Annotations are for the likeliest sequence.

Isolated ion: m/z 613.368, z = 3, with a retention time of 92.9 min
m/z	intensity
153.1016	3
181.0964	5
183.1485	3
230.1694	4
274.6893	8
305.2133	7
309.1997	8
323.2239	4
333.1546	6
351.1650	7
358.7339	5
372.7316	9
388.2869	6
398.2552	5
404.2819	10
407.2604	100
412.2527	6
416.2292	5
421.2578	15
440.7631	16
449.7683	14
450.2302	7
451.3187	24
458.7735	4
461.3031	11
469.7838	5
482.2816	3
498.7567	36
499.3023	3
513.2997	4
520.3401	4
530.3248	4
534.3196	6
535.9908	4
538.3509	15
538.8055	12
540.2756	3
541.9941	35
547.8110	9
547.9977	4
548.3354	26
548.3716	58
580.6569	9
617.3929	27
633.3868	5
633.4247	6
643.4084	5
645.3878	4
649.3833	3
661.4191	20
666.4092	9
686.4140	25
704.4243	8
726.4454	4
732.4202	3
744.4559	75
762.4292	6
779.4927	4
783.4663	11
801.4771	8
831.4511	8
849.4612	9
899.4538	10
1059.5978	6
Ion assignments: 305.2133 is whole tag, 451.3187 is y1, 520.3401 is y2-H2O, 530.3248 is y7-NH3++, 534.3196 is b2, 538.3509 is y2, 633.3868 is b3, 649.3833 is y3-NH3, 666.4092 is y3, 762.4292 is b4, 779.4927 is y4, 831.4511 is b5-H2O, 849.4612 is b5, 1059.5978 is b7
Candidate sequences:
1. (tmtpro)-TQVESPLLQSK(tmtpro)	90%
Modifications: a TMTpro tag on the N-terminus and a TMTpro tag on K11
Formula: C69[13C]14H142N16[15N]4O25
Share of listed intensity explained: 14%
Backbone bonds with an ion: 8 of 10
Cleavage: one end was not made by the enzyme
Residues the ladder does not order: T1-Q2, P6-L7

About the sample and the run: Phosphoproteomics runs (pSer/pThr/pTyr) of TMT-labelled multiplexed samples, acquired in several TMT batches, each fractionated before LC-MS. The protein sample was treated with trypsin for digestion. Fragmentation by HCD.